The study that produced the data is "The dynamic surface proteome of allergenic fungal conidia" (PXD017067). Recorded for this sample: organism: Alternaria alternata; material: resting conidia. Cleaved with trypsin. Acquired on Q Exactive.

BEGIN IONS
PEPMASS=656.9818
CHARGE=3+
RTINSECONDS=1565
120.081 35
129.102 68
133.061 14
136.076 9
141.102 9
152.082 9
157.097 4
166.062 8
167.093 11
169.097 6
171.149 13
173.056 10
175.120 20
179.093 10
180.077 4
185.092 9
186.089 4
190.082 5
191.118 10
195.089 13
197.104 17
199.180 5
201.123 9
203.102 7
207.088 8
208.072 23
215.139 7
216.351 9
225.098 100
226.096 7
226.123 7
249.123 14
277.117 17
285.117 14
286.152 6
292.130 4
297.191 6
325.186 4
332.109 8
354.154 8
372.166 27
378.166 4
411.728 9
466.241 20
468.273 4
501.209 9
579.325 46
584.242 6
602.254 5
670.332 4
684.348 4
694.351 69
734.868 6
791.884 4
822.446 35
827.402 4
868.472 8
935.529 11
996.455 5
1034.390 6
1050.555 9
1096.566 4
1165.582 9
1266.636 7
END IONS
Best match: SHFETTTDDIKDIYQR
Est. probability: 99%
Modified residues: none; Formula: C85H129N23O31; Error: +0.6 ppm; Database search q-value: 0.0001; Protein match: Rab GDP dissociation inhibitor (AA0117_g1274, A0A177DZI0); Location: 430-445; Measured neutral mass: 1967.924 Da; Peptide ends: one end was not made by the enzyme
Interpreted peaks: b2 at 225.098 | y5 at 694.351 | y4 at 579.325 | Imm-F at 120.081 | y6 at 822.446 | b3 at 372.166 | y3 at 466.241 | y1 at 175.120 | int. FE at 277.117 | a2 at 197.104 | int. FE-CO at 249.123 | y7 at 935.529 | int. TT-H2O at 185.092 | y6++ at 411.728 | b4 at 501.209 | Imm-Y at 136.076 | y9 at 1165.582 | y8 at 1050.555 | b2-H2O at 207.088 | b3-H2O at 354.154 | int. TDD at 332.109 | y10 at 1266.636 | int. TT at 203.102 | b5-H2O at 584.242 | y2-NH3 at 286.152 | y12++ at 734.868 | b5 at 602.254 | int. FET at 378.166 | y11++ at 684.348 | y7++ at 468.273 | int. YQ at 292.130